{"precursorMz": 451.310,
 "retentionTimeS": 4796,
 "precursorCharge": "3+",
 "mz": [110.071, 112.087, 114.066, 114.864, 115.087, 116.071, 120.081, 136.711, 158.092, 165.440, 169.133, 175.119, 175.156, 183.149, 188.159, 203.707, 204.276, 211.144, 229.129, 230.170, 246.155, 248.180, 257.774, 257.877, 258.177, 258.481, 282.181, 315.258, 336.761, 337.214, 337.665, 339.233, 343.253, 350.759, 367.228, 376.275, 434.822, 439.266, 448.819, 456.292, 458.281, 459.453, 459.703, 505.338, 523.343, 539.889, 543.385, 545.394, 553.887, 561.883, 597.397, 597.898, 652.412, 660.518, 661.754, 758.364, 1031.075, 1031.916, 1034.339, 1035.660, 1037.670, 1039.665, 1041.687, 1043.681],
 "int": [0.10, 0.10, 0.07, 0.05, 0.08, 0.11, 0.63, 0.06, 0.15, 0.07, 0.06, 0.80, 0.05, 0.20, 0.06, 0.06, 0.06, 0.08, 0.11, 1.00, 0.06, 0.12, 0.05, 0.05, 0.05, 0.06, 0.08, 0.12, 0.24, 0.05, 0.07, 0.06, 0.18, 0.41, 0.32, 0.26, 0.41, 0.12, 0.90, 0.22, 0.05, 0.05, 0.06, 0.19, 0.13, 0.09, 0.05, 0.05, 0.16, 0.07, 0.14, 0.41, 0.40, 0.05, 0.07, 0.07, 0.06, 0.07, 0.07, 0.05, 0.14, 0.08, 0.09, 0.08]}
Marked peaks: [(112.087, "immonium R-NH3"), (158.092, "y1-NH3"), (175.119, "y1"), (229.129, "y2-NH3"), (230.170, "cleaved tag"), (246.155, "y2"), (282.181, "internal PIA"), (315.258, "a1"), (343.253, "b1"), (350.759, "b2(2+)"), (439.266, "y4-NH3"), (448.819, "b4(2+)"), (456.292, "y4"), (505.338, "y7(2+)"), (553.887, "b6(2+)"), (652.412, "y6")]
ID: [TMT6plex]-LK[TMT6plex]PVPIAR
Assignment confidence: 0.99
PTMs: a TMT 6/10/11-plex tag on the N-terminus and a TMT 6/10/11-plex tag on K2
Chemical formula: C58[13C]8H116N14[15N]2O13
Theoretical neutral mass: 1350.9117 Da
Share of listed intensity explained: 48%
Backbone bonds with an ion: 5 of 7
Source protein: Macrophage-capping protein (Capg, P24452)
Residues: 29-36
Species: Mus musculus
Precursor neutral mass: 1350.908 Da
Residues whose order the peaks leave open: P3-V4, P5-I6

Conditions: Organism of origin: Mus musculus. Sample conditions: material: primary lung fibroblasts; tmt channels: control, hypoosmotic, hyperosmotic, low temperature, high temperature (duplicates) mixed in one run. Peptides were produced with trypsin as the protease. Instrument: Q Exactive, HCD.